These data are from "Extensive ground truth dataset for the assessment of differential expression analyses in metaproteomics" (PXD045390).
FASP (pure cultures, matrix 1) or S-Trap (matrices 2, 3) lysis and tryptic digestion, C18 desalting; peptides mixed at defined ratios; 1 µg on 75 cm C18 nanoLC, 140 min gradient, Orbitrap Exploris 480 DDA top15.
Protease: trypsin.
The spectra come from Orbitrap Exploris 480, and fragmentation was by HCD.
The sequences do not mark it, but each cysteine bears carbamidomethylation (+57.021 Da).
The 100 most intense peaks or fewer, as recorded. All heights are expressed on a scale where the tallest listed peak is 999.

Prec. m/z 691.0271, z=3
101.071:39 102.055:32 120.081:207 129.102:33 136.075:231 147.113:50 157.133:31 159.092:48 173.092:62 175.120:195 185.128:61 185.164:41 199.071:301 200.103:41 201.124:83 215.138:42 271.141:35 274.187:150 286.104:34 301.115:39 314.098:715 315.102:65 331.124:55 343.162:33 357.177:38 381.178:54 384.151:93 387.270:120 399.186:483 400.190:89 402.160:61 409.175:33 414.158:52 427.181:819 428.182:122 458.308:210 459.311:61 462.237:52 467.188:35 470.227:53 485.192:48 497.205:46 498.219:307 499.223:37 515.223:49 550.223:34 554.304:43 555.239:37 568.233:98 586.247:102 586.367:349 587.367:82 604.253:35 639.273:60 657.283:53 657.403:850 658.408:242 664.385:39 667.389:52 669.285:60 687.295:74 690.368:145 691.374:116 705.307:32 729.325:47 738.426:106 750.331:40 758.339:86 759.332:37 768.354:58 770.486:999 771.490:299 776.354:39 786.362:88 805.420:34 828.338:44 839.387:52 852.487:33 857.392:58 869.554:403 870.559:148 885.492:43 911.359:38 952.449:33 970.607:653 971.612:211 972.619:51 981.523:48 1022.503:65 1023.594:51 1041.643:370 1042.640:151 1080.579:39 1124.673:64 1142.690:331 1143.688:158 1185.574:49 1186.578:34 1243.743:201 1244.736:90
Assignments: no ion series assigned
Rank 1: no confident match
Neutral mass: 2070.059 Da